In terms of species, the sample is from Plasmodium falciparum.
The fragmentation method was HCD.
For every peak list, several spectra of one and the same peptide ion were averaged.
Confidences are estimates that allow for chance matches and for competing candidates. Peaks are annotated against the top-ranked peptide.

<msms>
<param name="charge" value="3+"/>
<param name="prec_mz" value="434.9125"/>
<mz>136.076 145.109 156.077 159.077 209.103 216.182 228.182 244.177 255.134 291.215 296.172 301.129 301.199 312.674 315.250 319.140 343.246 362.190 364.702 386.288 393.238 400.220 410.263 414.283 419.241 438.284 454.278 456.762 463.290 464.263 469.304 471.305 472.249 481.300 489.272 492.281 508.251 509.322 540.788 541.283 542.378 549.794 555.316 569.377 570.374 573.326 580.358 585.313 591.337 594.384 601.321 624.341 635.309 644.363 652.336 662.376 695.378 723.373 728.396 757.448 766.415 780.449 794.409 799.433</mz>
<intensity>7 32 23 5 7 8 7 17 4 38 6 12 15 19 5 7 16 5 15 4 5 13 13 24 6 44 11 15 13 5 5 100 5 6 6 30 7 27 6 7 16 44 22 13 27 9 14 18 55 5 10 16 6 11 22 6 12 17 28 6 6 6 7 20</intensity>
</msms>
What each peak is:
291.22 y1 +K[+144.1021]
438.28 y2 +F
509.32 y3 +A
580.36 y4 +A
489.27 b3 +[+144.1021]-RMG
652.34 b4 +Y
723.37 b5 +A
362.19 b5++
794.41 b6 +A
472.25 b3-NH3
635.31 b4-NH3
624.34 a4
695.38 a5
766.42 a6
136.08 Y immonium
145.11 intact tag
Likeliest peptide: [+144.1021]-RMGYAAAFK[+144.1021]
Posterior probability: 99%
Alternatives: none
Monoisotopic mass: 1301.7158 Da; Explained intensity: 26%